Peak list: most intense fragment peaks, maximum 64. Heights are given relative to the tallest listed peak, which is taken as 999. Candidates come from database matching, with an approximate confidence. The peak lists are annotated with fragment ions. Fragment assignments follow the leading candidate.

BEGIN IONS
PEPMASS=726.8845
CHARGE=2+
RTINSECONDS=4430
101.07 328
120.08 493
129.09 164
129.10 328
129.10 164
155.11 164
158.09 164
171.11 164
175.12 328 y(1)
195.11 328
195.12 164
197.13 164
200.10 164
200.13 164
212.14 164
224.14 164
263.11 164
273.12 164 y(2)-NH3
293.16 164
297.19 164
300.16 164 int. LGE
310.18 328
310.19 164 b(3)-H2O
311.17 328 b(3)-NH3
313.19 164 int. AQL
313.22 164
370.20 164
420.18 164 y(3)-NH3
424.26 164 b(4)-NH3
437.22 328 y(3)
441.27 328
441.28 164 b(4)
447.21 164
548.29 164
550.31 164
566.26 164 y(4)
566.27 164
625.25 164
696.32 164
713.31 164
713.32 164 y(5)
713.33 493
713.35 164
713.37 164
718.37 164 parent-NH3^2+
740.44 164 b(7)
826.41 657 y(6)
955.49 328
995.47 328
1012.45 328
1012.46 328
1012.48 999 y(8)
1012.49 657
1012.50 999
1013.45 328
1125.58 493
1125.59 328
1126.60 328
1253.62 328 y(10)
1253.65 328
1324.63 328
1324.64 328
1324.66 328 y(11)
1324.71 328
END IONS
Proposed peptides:
1) KAQLGEIFEFDR (confident, 99%)
Modified residues: none
Molecular formula: C66H101N17O20
Monoisotopic mass: 1451.7409 Da
Error: +9.3 ppm
Bonds covered: 8 of 11
Source protein: Photosystem II CP47 reaction center protein (psbB, P37255)
Location: 423-434
Taxon: Chlamydomonas reinhardtii
Measured neutral mass: 1451.754 Da
Order not shown by the fragments: Q3-L4, G5-E6, F10-D11

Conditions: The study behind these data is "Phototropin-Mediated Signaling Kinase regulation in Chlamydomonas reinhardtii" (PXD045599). Taxon: Chlamydomonas reinhardtii. Proteins were digested with trypsin. Measurements were performed with TripleTOF 5600 as the instrument.